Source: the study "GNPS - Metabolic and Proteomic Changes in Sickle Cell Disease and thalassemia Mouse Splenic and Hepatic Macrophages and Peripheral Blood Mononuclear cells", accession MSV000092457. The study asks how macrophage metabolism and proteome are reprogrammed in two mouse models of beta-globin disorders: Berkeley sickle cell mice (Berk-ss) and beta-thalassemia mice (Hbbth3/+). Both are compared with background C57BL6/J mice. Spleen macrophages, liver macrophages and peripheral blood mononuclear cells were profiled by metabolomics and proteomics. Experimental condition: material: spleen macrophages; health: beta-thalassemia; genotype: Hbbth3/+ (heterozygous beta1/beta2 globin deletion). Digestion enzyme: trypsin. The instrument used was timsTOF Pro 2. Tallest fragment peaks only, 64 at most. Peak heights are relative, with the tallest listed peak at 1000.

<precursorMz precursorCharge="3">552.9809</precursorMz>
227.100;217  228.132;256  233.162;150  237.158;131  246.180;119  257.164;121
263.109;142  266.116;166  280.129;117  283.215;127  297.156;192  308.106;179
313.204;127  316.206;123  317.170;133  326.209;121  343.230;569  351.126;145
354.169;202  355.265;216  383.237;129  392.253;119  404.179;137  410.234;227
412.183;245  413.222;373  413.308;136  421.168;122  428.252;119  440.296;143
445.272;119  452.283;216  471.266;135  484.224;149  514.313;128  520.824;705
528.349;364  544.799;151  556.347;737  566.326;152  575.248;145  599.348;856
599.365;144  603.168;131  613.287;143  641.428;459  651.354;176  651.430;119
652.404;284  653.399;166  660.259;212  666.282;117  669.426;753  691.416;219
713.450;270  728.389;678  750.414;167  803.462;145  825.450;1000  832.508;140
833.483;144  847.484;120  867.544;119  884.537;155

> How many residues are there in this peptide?
Peptide length = 15 residues.

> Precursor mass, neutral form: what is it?
1655.921 Da; that is (m/z − 1.00728) times 3.

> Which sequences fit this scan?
{"KLINSLYPEGQAPVK": 0.99}

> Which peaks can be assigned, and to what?
y2+ (246.18) | y3+ (343.23) | y6+ (599.35) | y7+ (728.39) | y8+ (825.45) | y8++ (413.22) | b3+ (355.27) | b5+ (556.35) | b6+ (669.43) | b7+ (832.51) | y3-NH3+ (326.21) | b4-NH3+ (452.28) | b6-H2O+ (651.43) | b6-NH3+ (652.40) | a5+ (528.35) | a6+ (641.43) | int. PE (227.10) | int. IN (228.13) | int. QAP (297.16) | int. PEGQ (412.18)

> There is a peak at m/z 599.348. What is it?
The identity of the m/z 599.348 peak is y6+: the last 6 residues (GQAPVK), charge 1+.

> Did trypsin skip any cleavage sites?
The count is 1, after K1.